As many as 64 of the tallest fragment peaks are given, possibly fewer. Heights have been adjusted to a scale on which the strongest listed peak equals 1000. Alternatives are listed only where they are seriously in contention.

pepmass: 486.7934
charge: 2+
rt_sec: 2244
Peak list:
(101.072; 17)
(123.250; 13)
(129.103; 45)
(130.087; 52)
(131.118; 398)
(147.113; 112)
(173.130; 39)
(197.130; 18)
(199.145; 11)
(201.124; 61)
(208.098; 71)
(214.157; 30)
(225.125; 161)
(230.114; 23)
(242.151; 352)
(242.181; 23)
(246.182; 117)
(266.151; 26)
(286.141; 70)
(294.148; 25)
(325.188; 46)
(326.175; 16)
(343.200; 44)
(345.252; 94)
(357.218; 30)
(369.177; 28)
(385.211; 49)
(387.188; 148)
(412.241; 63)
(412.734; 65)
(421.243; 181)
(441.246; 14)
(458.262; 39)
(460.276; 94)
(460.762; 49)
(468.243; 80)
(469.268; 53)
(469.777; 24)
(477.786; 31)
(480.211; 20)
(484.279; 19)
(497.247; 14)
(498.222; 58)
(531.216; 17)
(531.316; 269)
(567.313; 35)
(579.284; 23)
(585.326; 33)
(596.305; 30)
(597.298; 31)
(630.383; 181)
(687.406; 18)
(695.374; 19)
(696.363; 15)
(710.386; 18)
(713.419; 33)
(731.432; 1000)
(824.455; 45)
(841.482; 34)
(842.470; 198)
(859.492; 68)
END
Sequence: LQTVADVVK
Estimated confidence: very high, 99%
Mods: none; Formula: C43H77N11O14; Mass error: +7.3 ppm; Neutral mass: 971.572 Da; Residues the ladder does not order: none
Matched peaks: 147.11 = y(1) | 246.18 = y(2) | 345.25 = y(3) | 460.28 = y(4) | 531.32 = y(5) | 630.38 = y(6) | 731.43 = y(7) | 859.49 = y(8) | 242.15 = b(2) | 343.20 = b(3) | 129.10 = y(1)-18 | 130.09 = y(1)-17 | 713.42 = y(7)-18 | 357.22 = y(7)-18(2+) | 841.48 = y(8)-18 | 842.47 = y(8)-17 | 421.24 = y(8)-18(2+) | 225.13 = b(2)-17 | 325.19 = b(3)-18 | 326.18 = b(3)-17 | 214.16 = a(2) | 477.79 = prec-18(2+) | 173.13 = internal TV-28 | 199.15 = internal VV | 201.12 = internal TV | 230.11 = internal QT | 286.14 = internal VAD | 385.21 = internal VADV | 387.19 = internal TVAD | 101.07 = Q immonium

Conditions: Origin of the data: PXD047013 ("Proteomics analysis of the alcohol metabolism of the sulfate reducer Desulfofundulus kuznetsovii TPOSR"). organism=Desulfofundulus sp. TPOSR. Sample details: strain: TPOSR (DSM 110707); genome: GCF_011393055.1; material: cells; treatment: lactate (20 mM) as electron donor; time: mid-exponential phase. The enzyme used for digestion was trypsin. The spectra come from Orbitrap Exploris 480, and fragmentation was by HCD.